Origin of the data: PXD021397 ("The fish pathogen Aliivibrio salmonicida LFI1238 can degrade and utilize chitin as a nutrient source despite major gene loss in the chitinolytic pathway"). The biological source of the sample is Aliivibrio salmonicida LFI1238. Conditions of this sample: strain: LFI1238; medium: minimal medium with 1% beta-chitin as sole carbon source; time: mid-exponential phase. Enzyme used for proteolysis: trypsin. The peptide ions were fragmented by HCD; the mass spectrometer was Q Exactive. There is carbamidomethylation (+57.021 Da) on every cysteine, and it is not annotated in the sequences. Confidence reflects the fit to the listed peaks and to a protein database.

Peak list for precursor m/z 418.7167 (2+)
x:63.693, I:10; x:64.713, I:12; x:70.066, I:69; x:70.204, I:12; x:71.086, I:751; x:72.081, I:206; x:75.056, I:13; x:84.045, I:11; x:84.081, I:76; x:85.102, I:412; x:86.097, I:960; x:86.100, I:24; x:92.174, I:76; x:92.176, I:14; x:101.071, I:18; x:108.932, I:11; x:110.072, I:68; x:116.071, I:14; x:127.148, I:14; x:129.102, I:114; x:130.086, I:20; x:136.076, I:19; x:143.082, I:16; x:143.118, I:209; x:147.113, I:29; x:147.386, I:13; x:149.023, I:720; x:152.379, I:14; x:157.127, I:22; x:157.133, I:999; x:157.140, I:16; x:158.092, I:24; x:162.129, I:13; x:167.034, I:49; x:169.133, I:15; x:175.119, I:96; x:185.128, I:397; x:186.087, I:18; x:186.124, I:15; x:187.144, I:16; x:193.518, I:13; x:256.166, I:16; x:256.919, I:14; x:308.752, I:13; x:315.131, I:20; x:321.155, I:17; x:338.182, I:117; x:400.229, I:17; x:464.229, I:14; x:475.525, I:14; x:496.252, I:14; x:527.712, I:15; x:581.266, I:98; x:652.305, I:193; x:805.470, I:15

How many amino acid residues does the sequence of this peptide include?
Number of residues: 7.

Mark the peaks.
157.133 is a2 | 86.097 is L/I immonium | 185.128 is b2 | 652.305 is y5 | 338.182 is y2 | 581.266 is y4 | 175.119 is y1 | 158.092 is y1-NH3 | 315.131 is internal ANE | 136.076 is Y immonium | 186.087 is internal AN | 321.155 is y2-NH3 | 256.166 is b3 | 84.045 is E-H2O immonium

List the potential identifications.
1. ALANEYR (0.95)

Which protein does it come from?
Adenylosuccinate lyase (purB, B6EIL0), residues 156 to 162.

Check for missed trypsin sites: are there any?
Missed cleavages: none.